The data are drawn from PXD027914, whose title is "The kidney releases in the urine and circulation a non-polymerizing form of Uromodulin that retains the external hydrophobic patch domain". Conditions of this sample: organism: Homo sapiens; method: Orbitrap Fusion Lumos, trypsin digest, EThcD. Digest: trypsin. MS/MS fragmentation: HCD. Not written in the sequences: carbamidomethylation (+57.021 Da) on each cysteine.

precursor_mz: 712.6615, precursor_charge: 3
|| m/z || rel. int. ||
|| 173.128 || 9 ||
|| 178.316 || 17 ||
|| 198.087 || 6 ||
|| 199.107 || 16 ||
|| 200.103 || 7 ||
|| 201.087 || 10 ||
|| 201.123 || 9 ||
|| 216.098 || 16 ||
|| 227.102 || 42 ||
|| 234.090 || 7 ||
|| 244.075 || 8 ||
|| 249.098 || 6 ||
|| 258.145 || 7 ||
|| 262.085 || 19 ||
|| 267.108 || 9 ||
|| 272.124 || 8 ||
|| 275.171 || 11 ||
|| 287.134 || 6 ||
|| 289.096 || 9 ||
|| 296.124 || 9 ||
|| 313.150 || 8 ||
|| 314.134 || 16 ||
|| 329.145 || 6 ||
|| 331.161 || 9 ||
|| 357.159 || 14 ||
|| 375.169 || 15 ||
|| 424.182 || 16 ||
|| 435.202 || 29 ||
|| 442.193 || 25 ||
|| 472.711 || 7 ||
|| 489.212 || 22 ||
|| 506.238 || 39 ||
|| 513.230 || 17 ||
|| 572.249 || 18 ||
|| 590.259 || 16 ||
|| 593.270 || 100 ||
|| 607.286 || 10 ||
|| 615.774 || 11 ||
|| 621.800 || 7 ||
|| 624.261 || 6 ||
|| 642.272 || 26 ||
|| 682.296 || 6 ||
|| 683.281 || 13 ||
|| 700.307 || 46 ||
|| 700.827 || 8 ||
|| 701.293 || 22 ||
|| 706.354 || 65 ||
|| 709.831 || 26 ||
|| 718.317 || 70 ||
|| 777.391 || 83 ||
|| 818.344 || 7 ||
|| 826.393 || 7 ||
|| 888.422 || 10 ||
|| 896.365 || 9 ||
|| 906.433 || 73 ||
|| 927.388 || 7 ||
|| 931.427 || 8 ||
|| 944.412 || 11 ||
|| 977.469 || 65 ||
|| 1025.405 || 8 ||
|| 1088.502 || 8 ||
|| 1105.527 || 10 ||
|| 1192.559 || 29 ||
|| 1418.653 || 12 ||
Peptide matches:
- CTLNTQPESQAEALSACQK (prob. 99%)
Calculated monoisotopic mass: 2134.9623 Da
Precursor mass error: +0.2 ppm
Intensity explained: 87%
Bonds covered: 15 of 18
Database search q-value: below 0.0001
Fragment annotation:
internal LS-28	173.128
internal NT-18	198.087
internal PE-28	199.107
internal QA	200.103
internal AE	201.087
internal LS	201.123
internal NT	216.098
internal PE	227.102
a2	234.090
b2-18	244.075
y2-17	258.145
b2	262.085
internal AEA	272.124
y2	275.171
internal SQA	287.134
internal CQ	289.096
internal PES-18	296.124
internal PES	314.134
internal QAE	329.145
b3-18	357.159
b3	375.169
y3	435.202
internal QPES	442.193
b4	489.212
y4	506.238
internal PESQA	513.230
b5-18	572.249
b5	590.259
y5	593.270
internal PESQAE	642.272
b6-18	700.307
y13-18^2+	700.827
b6-17	701.293
y6	706.354
y13^2+	709.831
b6	718.317
y7	777.391
y8-18	888.422
y8	906.433
b8-17	927.388
b8	944.412
y9	977.469
y10-17	1088.502
y10	1105.527
y11	1192.559
y13	1418.653